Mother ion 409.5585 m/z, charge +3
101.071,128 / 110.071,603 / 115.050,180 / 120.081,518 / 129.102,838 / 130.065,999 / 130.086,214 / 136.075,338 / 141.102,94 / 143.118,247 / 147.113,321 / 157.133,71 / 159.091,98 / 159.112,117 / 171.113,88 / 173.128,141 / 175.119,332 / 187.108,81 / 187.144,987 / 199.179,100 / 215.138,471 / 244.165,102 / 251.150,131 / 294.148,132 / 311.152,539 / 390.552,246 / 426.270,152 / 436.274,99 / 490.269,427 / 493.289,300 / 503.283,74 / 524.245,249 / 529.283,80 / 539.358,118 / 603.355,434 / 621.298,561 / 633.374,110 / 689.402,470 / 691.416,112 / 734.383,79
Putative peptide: IK[GG]HLPDFSR [95%]
Elemental formula: C55H87N17O15
Calculated mass: 1225.6568 Da
Explained intensity: 28%
Cleavages seen: 4 of 8
Marked peaks: {"175.119": "y1", "524.245": "y4", "621.298": "y5", "311.152": "y5++", "734.383": "y6", "493.289": "b3", "110.071": "imm(H)", "120.081": "imm(F)"}

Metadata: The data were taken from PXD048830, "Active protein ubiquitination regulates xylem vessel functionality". The sample is from Arabidopsis thaliana. Sample details: material: seedling; treatment: dexamethasone (DEX); dose: 10 uM; time: 6 h; medium: Murashige and Skoog medium; extract: ubiquitin remnant (K-ε-GG) peptide immunoprecipitation. Cleavage enzyme: trypsin. Precursors were fragmented using HCD; instrument: Q Exactive Plus.